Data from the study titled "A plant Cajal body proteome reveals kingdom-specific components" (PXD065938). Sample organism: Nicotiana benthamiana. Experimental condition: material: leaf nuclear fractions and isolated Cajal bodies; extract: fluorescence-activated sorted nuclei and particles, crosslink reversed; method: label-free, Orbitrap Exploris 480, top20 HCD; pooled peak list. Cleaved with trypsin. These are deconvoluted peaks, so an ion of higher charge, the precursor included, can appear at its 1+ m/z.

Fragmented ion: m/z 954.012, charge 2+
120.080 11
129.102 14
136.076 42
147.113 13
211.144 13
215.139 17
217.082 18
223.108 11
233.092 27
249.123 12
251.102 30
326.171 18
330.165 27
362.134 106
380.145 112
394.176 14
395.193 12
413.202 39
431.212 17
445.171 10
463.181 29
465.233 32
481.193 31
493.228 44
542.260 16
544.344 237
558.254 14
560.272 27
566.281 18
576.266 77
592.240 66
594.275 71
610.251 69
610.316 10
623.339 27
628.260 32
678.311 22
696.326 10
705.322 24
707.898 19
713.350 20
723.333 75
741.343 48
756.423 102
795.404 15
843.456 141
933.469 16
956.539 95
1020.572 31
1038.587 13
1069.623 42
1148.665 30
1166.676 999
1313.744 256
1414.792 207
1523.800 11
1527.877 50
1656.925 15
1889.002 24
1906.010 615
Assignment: YSEITFPILSPDPATKK
Reliability: confident
Modified residues: none
Formula: C89H139N19O27
Monoisotopic mass: 1906.0088 Da
Explained intensity: 74%
Backbone bonds with an ion: 11 of 16
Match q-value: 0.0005
Precursor neutral mass: 1906.009 Da
Annotation:
1166.676 y11
1313.744 y12
544.344 y5
1414.792 y13
843.456 y8
380.145 b3
362.134 b3-H2O
756.423 y7
956.539 y9
576.266 b5-H2O
723.333 b6-H2O
594.275 b5
1527.877 y14
741.343 b6
493.228 b4
1069.623 y10
136.076 imm Y
413.202 int(LSPD)
465.233 a4
251.102 b2
1148.665 y11-H2O
330.165 int(SEI)
233.092 b2-H2O
623.339 int(PILSPD)
713.350 a6
707.898 y13^2
217.082 int(SE)
566.281 a5
215.139 int(IT)
431.212 int(SEIT)
933.469 b8-H2O
1656.925 y15
129.102 y1-H2O
147.113 y1
211.144 int(PI)
249.123 int(TF)
223.108 a2
120.080 imm F
610.316 int(PDPATK)